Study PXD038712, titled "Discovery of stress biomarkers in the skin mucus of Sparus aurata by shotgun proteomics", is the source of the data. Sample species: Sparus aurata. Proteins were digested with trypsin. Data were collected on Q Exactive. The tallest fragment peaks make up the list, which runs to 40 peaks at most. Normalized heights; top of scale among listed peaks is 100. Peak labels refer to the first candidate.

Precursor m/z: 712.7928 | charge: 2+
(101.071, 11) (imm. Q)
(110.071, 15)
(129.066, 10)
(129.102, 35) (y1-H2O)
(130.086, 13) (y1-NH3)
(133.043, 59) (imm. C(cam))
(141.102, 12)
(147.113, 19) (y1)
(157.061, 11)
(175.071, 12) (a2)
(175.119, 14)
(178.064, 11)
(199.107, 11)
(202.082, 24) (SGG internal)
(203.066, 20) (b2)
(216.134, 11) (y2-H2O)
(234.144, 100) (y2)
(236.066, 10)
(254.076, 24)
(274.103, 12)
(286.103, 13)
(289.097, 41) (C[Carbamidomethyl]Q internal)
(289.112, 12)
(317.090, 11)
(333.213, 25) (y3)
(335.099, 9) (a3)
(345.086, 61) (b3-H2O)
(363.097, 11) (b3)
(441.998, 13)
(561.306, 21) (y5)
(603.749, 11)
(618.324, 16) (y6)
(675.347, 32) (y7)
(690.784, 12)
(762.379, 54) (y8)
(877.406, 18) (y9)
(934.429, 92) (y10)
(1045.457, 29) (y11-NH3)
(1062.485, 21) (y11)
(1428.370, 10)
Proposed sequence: DSC[Carbamidomethyl]QGDSGGPMVSK (confidence 99%)
Molecular formula: C54H89N17O24S2 | Bond coverage: 11 of 13 | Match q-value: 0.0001 | Observed mass: 1423.571 Da | Stretches of unproven order: D1-S2, P10-M11